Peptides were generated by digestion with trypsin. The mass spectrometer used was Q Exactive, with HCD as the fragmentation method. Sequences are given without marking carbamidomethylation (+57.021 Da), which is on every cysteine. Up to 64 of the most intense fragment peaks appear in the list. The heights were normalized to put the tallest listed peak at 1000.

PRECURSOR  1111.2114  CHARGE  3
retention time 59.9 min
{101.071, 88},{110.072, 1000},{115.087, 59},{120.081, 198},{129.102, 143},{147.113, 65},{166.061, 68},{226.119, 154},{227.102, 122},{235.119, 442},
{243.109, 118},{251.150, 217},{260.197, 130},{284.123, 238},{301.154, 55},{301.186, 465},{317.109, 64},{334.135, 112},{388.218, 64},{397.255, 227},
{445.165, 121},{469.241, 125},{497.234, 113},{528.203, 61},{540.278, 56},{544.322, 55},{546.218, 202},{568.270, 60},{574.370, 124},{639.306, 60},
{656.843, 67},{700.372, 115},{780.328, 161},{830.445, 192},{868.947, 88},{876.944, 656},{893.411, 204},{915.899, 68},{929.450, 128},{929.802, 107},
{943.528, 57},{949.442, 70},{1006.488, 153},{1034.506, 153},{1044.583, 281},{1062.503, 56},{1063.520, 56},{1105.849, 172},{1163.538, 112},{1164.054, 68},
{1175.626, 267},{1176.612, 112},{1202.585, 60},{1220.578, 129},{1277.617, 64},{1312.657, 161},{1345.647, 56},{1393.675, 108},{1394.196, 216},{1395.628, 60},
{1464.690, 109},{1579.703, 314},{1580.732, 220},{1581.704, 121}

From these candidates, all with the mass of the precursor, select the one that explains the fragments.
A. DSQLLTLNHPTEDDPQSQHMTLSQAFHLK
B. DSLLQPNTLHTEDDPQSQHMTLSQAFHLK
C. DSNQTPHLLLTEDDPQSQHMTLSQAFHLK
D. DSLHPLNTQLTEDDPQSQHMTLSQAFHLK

Answer: C, DSNQTPHLLLTEDDPQSQHMTLSQAFHLK. Counting the matched b and y ions gives 12 for A, 12 for B, 20 for C and 14 for D.

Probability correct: 0.90
Annotation: y1 = 147.113 | y2 = 260.197 | y3 = 397.255 | y4 = 544.322 | y7 = 830.445 | y8 = 943.528 | y9 = 1044.583 | y10 = 1175.626 | y11^2 = 656.843 | y15^2 = 876.944 | y20^2 = 1163.538 | y24^2 = 1393.675 | b3 = 317.109 | b4 = 445.165 | b5 = 546.218 | b7 = 780.328 | b8 = 893.411 | b9 = 1006.488 | b13 = 1464.690 | b14 = 1579.703 | y1-18 = 129.102 | b5-18 = 528.203 | int. PQ = 226.119 | int. PH = 235.119 | int. NQ = 243.109 | int. HL = 251.150 | int. PHLLL = 574.370 | imm(Q) = 101.071 | imm(H) = 110.072 | imm(F) = 120.081